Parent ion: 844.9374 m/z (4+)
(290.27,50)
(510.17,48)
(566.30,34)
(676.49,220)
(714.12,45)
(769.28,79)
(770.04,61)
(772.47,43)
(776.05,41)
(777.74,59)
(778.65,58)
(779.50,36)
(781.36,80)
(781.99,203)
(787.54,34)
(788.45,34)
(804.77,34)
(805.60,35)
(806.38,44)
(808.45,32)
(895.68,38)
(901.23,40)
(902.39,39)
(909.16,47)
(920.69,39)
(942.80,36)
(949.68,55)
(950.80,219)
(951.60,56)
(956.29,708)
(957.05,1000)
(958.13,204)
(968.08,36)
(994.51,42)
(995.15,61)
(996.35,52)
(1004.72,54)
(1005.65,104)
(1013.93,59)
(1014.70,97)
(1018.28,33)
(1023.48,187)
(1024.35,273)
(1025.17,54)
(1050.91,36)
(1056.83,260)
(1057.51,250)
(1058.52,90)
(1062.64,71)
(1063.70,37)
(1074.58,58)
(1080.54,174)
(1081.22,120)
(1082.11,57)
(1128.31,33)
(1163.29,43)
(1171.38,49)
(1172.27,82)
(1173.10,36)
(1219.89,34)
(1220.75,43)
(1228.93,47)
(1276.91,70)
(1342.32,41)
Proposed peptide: HAVSDPSILDSLDLNEDER[+10.0083]EVLINNINR[+10.0083]R[+10.0083]
Confidence in the match: 99%
Alternative assignments: none
Mods: a heavy SILAC label on R19, a heavy SILAC label on R28 and a heavy SILAC label on R29; Molecular formula: C122[13C]18H232N32[15N]12O51; Backbone bonds with an ion: 7 of 28; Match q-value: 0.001; Source protein: Eukaryotic translation initiation factor 2 subunit 1 (EIF2S1, P05198); Location: 155-183; Species: Homo sapiens; Neutral mass: 3375.720 Da; Stretches of unproven order: S4-D5, P6-S7, I8-S11, L12-I23, N24-R29
Matched peaks: 510.17 -> b5, 806.38 -> y6, 1024.35 -> y26^3, 1056.83 -> y27^3, 1080.54 -> y28^3, 1128.31 -> y18^2, 1342.32 -> y22^2

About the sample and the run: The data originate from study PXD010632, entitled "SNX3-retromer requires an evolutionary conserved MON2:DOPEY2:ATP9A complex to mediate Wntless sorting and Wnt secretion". The sample derives from Homo sapiens. Recorded for this sample: strain: RPE-1; material: cell lysate; extract: GFP nanotrap immunoprecipitation; silac channels: GFP (light), GFP-SNX3 (medium), GFP-SNX12 (heavy). Enzyme used for proteolysis: trypsin. The mass spectrometer used was LTQ Orbitrap Velos, with CID as the fragmentation method. Fragment m/z values are accurate only to about 0.5.